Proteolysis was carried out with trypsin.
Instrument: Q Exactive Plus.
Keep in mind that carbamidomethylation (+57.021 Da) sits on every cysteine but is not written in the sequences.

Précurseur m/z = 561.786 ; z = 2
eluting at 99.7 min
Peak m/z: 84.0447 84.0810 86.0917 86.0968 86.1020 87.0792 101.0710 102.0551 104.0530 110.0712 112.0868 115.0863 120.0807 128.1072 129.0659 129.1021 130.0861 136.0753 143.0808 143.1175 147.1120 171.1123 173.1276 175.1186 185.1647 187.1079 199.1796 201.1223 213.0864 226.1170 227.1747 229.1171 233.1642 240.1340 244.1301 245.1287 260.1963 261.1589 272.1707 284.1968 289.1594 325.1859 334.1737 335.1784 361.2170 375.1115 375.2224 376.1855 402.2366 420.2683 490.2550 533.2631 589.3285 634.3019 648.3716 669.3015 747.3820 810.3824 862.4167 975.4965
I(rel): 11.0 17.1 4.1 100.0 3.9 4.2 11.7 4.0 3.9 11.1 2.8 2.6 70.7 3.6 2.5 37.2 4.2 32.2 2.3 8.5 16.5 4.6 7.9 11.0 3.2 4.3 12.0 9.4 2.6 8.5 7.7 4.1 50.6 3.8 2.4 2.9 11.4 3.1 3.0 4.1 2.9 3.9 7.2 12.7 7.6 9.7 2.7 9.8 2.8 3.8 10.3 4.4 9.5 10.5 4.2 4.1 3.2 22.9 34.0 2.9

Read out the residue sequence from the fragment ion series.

The uncharged mass of the precursor at m/z 561.786 (2+) is 1121.557 Da.

y ladder, starting at 19.018 for water plus a proton, read from the C-terminus:
y1 147.1120: +128.0942 = K
y2 260.1963: +113.0843 = L/I
y3 375.2224: +115.0261 = D
y(n) 634.3019: +259.0795 = possibly C(+57.02) + V, or M + Q
y(n) 747.3820: +113.0801 = L/I
y(n) 862.4167: +115.0347 = D
y(n) 975.4965: +113.0798 = L/I
From the last y ion to the whole peptide (MH+): 147.07 = F

b series, N-terminal residue first, counted from a proton (1.007):
b2 261.1589: +260.1516 = possibly F + L/I
b3 376.1855: +115.0266 = D

Together the steps give FLDL[259.0795]DLK, with each open stretch written as its mass. Any L could be I.

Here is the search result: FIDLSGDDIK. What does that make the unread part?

259.0795 Da is SGD, whose residues add up to 259.080.
Calculated mass 1121.560 Da; observed 1121.557 Da.

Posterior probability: 0.99
Fragment ions: {"immonium K-NH3": 84.0810, "immonium L/I": 86.0968, "immonium F": 120.0807, "y1-H2O+": 129.1021, "y1-NH3+": 130.0861, "y1+": 147.1120, "LS-CO internal": 173.1276, "LS internal": 201.1223, "ID internal": 229.1171, "a2+": 233.1642, "y2+": 260.1963, "b2+": 261.1589, "SGDD internal": 375.1115, "y3+": 375.2224, "b3+": 376.1855, "y6+": 634.3019, "y7+": 747.3820, "y8+": 862.4167, "y9+": 975.4965}